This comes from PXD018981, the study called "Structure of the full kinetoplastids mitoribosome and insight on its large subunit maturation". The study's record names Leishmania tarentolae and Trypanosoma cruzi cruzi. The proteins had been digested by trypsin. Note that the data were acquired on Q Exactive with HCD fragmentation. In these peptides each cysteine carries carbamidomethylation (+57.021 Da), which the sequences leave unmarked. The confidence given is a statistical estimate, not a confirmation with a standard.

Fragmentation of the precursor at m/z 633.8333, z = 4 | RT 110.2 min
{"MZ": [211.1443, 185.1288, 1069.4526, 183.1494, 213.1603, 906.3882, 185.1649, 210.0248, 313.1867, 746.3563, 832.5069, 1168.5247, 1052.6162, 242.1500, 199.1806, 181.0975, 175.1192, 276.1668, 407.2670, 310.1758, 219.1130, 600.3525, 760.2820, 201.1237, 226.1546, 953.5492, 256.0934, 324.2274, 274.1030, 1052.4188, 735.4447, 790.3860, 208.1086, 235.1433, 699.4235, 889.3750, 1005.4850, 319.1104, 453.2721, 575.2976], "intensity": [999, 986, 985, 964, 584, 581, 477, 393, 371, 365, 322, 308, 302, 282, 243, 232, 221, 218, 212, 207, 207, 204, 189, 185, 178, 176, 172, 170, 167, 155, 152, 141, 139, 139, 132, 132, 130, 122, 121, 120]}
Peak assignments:
m/z 185.1288: b2
m/z 310.1758: y2
m/z 313.1867: b3
m/z 324.2274: int(PLI)
m/z 453.2721: int(PLIE)
m/z 575.2976: y4
m/z 746.3563: y6
m/z 906.3882: y7
m/z 1052.4188: y8-NH3
m/z 1069.4526: y8
m/z 1168.5247: y9
ID: ALQPLIEGPKFAVVYCGNHQYK, probability 0.90
Formula: C117H178N30O31S
Precursor mass error: +1.8 ppm
Backbone bonds with an ion: 8 of 21